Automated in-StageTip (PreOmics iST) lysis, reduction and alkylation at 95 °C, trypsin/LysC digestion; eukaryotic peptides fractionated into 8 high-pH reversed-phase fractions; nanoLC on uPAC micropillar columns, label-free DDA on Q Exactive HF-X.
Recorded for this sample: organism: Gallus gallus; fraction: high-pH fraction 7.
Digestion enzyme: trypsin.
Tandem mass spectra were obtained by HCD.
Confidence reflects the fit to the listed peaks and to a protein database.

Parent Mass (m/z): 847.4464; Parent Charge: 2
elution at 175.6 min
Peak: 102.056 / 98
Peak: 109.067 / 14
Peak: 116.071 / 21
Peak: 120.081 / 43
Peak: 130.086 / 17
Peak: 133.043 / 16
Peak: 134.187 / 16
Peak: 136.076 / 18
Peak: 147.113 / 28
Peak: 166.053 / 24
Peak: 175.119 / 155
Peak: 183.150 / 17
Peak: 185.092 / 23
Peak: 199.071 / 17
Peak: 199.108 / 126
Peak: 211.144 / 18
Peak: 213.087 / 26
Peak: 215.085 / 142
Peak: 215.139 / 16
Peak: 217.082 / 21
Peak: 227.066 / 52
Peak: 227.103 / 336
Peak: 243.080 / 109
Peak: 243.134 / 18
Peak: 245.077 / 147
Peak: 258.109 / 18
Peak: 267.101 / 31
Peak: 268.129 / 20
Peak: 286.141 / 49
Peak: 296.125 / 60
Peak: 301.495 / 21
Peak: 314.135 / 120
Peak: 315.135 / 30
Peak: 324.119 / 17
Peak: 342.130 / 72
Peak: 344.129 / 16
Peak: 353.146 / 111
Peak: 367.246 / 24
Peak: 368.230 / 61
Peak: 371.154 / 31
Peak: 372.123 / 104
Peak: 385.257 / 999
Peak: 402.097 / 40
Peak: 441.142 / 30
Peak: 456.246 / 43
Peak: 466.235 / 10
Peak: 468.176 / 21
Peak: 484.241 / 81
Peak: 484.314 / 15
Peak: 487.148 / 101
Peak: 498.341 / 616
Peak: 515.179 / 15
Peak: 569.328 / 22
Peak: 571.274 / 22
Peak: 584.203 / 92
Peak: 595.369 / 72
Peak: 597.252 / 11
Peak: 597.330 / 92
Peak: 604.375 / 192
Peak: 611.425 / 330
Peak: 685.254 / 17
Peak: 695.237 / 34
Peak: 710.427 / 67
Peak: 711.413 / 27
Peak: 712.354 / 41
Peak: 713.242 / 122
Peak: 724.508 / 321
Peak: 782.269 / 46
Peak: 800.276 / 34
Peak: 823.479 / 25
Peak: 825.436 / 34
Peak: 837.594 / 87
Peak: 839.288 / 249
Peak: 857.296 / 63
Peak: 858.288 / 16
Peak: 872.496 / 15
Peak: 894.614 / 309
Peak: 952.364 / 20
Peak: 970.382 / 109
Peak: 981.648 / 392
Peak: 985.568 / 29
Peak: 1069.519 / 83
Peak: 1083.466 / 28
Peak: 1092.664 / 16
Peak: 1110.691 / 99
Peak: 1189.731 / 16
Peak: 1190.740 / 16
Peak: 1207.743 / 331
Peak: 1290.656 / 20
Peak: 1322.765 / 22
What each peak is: y1 (175.119); y3 (385.257); y4 (498.341); y5 (611.425); y6 (724.508); y7 (837.594); y8 (894.614); y9 (981.648); y10 (1110.691); y11 (1207.743); y11^2 (604.375); y12 (1322.765); b2 (243.080); b3 (372.123); b4 (487.148); b5 (584.203); b6 (713.242); b7 (800.276); b8 (857.296); b9 (970.382); b10 (1083.466); y3-H2O (367.246); y3-NH3 (368.230); y11-H2O (1189.731); y11-H2O^2 (595.369); b6-H2O (695.237); b7-H2O (782.269); b8-H2O (839.288); a2 (215.085); a3 (344.129); a6 (685.254); internal LP-CO (183.150); internal DP-CO (185.092); internal ES-H2O (199.071); internal PE-CO (199.108); internal LP (211.144); internal DP (213.087); internal ES (217.082); internal ED-H2O (227.066); internal PE (227.103); internal ED (245.077); internal PES-H2O (296.125); internal PES (314.135); internal EDP-H2O (324.119); internal EDP (342.130); internal PESG (371.154); internal PESGL (484.241); internal PESGLL (597.330); immonium E (102.056); y11-H2O+i (1190.740)
Best candidate: C[Pyro-carbamidomethyl]VEDPESGLLLLPLR
Estimated confidence: favoured
Lower-ranked matches: none
Neutral mass: 1692.878 Da